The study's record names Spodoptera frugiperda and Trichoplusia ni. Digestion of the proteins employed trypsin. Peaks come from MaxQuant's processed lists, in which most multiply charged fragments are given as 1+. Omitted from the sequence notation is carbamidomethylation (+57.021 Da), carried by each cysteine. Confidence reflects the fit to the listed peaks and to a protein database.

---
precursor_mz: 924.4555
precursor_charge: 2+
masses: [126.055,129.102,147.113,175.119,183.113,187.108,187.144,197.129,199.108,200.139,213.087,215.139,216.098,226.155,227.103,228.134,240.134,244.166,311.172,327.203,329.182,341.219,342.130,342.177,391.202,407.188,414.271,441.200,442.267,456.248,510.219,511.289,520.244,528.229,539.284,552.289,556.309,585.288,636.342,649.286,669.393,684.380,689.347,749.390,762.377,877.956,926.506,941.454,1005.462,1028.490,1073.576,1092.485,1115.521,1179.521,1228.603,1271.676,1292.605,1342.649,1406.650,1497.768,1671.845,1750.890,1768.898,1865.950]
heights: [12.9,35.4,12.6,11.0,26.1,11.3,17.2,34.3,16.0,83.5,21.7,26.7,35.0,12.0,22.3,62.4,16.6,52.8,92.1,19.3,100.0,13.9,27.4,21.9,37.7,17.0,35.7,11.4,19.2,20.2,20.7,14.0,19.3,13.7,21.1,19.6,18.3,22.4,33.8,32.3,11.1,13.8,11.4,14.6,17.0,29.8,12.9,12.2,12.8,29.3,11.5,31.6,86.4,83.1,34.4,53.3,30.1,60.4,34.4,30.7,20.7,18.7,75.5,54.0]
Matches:
#1 LTNINLSSNEIEEM[Oxidation]PK (99%)
Chemical formula: C77H130N20O30S | Calculated mass: 1846.8982 Da | Bond coverage: 13 of 15 | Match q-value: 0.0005 | Termini: one end was not made by the enzyme
Ions assigned: 329.18 b(3)+ | 311.17 b(3)-H2O+ | 1115.52 y(10)-CH4SO+ | 1179.52 y(10)+ | 1342.65 y(12)-CH4SO+ | 244.17 y(2)+ | 391.20 y(3)+ | 414.27 a(4)+ | 129.10 y(1)-H2O+ | 1228.60 y(11)-CH4SO+ | 1406.65 y(12)+ | 197.13 b(2)-H2O+ | 649.29 y(5)+ | 1092.49 y(9)+ | 1292.61 y(11)+ | 1028.49 y(9)-CH4SO+ | 215.14 b(2)+ | 585.29 y(5)-CH4SO+ | 342.18 int. NIN | 539.28 b(5)-NH3+ | 456.25 y(4)-CH4SO+ | 327.20 y(3)-CH4SO+ | 520.24 y(4)+ | 442.27 b(4)+ | 556.31 b(5)+ | 187.14 a(2)+ | 762.38 y(6)+ | 341.22 int. INL | 1005.46 y(8)+ | 147.11 y(1)+ | 941.45 y(8)-CH4SO+ | 226.16 y(2)-H2O+ | 669.39 b(6)+